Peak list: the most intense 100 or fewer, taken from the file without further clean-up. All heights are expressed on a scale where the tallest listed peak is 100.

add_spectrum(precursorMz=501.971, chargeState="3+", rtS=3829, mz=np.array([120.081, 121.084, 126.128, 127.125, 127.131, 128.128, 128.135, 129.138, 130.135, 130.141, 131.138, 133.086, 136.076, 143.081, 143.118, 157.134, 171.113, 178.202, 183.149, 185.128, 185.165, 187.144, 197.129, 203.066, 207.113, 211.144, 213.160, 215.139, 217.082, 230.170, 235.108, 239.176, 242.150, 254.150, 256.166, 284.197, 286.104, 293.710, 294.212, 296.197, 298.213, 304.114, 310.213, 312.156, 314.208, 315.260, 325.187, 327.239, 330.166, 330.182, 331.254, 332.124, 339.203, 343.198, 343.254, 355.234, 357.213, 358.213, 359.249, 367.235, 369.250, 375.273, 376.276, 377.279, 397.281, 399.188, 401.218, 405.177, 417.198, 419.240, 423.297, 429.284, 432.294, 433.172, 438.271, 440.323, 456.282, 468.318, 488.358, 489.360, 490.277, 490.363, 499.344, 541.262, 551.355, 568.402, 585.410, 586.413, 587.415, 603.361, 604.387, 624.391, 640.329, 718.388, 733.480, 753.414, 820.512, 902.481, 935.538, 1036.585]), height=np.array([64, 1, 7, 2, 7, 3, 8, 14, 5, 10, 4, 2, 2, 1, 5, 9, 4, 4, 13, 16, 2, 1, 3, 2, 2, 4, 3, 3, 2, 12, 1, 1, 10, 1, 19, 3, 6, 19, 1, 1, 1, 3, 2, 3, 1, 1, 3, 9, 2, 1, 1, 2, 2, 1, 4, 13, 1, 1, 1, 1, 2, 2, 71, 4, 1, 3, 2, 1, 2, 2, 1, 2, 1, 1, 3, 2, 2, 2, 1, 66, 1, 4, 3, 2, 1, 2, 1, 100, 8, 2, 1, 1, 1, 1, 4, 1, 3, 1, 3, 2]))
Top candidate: IAAVLTDSFPLK[+229.1629] (0.99)
Mods: a TMT 6/10/11-plex tag on K12
Molecular formula: C68[13C]4H119N14[15N]O19
Intensity explained: 89%
Cleavages seen: 10 of 11
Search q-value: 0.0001
Protein: Alpha-tocopherol transfer protein (Ttpa, Q8BWP5)
Taxon: Mus musculus
Fragment ions: imm F at 120.081, imm F isotope at 121.084, reporter ion at 126.128, reporter ion at 127.125, reporter ion at 127.131, reporter ion at 128.128, reporter ion at 128.135, reporter ion at 129.138, reporter ion at 130.135, reporter ion at 130.141, reporter ion at 131.138, AA internal at 143.081, AV-CO internal at 143.118, a2 at 157.134, AV internal at 171.113, PL-CO internal at 183.149, b2 at 185.128, VL-CO internal at 185.165, LT-CO internal at 187.144, LT-H2O internal at 197.129, DS internal at 203.066, SF-CO internal at 207.113, PL internal at 211.144, VL internal at 213.160, LT internal at 215.139, TD internal at 217.082, tag ion at 230.170, SF internal at 235.108, AAV internal at 242.150, b3 at 256.166, AVL internal at 284.197, TDS-H2O internal at 286.104, y3++ at 293.710, y3++ isotope at 294.212, VLT-H2O internal at 296.197, TDS internal at 304.114, LTD-H2O internal at 312.156, VLT internal at 314.208, a4 at 327.239, LTD internal at 330.166, b4 at 355.234, FPL internal at 358.213, y1-NH3 at 359.249, y1 at 376.276, y1 isotope at 377.279, LTDS internal at 417.198, a5 at 440.323, b5 at 468.318, y2 at 489.360, y2 isotope at 490.363, b6-H2O at 551.355, y3-H2O at 568.402, y3 at 586.413, y3 isotope at 587.415, y4 at 733.480, b8-H2O at 753.414, y5 at 820.512, y6 at 935.538, y7 at 1036.585

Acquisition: The sample was prepared from Mus musculus. Conditions of this sample: run type: fraction series; material: liver; genotype: Hlcs floxed; time: 24 h fasted; tmt mix: eGFP-injected control and iCre-injected Hlcs liver knockout; fraction: 8. Peptides were generated by digestion with trypsin. Acquired on Orbitrap Fusion Lumos with HCD.